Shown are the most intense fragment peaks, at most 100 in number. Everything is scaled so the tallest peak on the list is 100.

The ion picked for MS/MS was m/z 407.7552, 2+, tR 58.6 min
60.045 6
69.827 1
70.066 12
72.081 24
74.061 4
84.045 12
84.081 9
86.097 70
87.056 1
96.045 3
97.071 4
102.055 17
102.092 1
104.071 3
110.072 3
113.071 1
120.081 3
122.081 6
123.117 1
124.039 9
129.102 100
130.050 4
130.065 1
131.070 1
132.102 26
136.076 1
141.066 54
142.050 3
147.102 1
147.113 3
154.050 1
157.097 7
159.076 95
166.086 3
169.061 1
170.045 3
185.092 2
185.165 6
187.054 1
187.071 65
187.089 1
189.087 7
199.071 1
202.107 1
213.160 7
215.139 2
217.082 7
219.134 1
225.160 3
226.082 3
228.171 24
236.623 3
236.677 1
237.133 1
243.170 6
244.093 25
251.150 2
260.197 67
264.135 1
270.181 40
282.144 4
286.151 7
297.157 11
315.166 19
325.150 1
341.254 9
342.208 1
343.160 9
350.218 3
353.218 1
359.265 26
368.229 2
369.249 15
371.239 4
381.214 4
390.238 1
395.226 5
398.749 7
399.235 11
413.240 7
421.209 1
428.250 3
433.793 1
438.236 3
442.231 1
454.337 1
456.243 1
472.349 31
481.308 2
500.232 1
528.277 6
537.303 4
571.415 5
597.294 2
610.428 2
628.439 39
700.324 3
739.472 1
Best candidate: GEGVIVKI - confident, 99%
Calculated monoisotopic mass: 813.4960 Da | Matched intensity: 76% | Bond coverage: 6 of 7
Assignments:
GV-CO internal	129.102
a2	159.076
immonium L/I	86.097
y2	260.197
b2	187.071
GVI internal	270.181
y6	628.439
y4	472.349
y1	132.102
y3	359.265
b3	244.093
immonium V	72.081
VK internal	228.171
a4	315.166
immonium E	102.055
GVIV internal	369.249
immonium E-H2O	84.045
y3-H2O	341.254
b4	343.160
immonium K-NH3	84.081
VI internal	213.160
precursor-H2O 2+	398.749
GV internal	157.097
y2-NH3	243.170
VI-CO internal	185.165
y5	571.415
b6-H2O	537.303
b3-H2O	226.082
b5-H2O	438.236
a5	428.250
b5	456.243
y4 2+	236.677
y4-H2O	454.337
b4-H2O	325.150
y7-H2O	739.472
b7 2+	342.208
b2-H2O	169.061

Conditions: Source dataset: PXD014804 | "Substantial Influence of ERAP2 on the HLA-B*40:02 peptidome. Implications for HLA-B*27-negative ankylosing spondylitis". Source organism: Homo sapiens. Sample conditions: strain: HMy2.C1R transfected with HLA-B*40:02; material: B lymphoblastoid cells; extract: HLA class I-bound peptides (W6/32 immunoaffinity, acid elution). No enzymatic digestion preceded the measurement of these peptides. Fragmentation by HCD; spectra measured on Q Exactive.